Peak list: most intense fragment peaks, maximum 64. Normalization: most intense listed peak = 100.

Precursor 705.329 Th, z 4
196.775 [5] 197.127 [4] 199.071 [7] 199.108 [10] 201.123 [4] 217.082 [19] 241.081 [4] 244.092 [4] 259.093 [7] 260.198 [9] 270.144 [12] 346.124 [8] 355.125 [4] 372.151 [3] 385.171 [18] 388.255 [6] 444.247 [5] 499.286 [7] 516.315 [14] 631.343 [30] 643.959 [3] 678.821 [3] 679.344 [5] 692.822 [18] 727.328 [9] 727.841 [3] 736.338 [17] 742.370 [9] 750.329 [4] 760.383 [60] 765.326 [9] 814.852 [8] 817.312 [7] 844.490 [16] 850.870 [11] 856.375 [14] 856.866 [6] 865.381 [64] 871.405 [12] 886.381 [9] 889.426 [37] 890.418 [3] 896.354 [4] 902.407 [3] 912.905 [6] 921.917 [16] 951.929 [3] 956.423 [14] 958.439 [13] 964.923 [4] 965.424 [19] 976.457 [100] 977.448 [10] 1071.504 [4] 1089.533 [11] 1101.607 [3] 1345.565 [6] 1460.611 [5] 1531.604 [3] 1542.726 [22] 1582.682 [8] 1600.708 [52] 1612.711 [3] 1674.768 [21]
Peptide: TPAN(deam)GKKEEDQNASEELSEEDQQLK
Assignment confidence: 0.95
Chemical formula: C114H184N32O51; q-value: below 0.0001; Source protein: 26S proteasome regulatory subunit RPN1 (SMACR_04798, A0A8S9A7L0); Protein's organism: Sordaria macrospora; Measured neutral mass: 2817.287 Da; Order not fixed by the main ion series: T1-P2, G5-K6, K7-D10, Q11-A13, L24-K25
Fragment assignments:
260.198: y2
388.255: y3
516.315: y4
631.343: y5
760.383: y6
889.426: y7
976.457: y8
1089.533: y9
750.329: y19 3+
199.108: b2
270.144: b3
385.171: b4
1071.504: b10
692.822: b13 2+
736.338: b14 2+
1600.708: b15
865.381: b16 2+
921.917: b17 2+
965.424: b18 2+
643.959: b18 3+
499.286: y4-NH3
742.370: y6-H2O
871.405: y7-H2O
958.439: y8-H2O
727.328: b14-H2O 2+
1582.682: b15-H2O
856.375: b16-H2O 2+
856.866: b16-NH3 2+
912.905: b17-H2O 2+
956.423: b18-H2O 2+
199.071: int. SE-H2O
201.123: int. LS
217.082: int. SE
241.081: int. EE-H2O
244.092: int. DQ
259.093: int. EE
346.124: int. SEE
372.151: int. DQQ

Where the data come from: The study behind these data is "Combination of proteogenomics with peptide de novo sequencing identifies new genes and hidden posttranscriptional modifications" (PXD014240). The biological material was derived from Sordaria macrospora. Digestion enzyme: trypsin.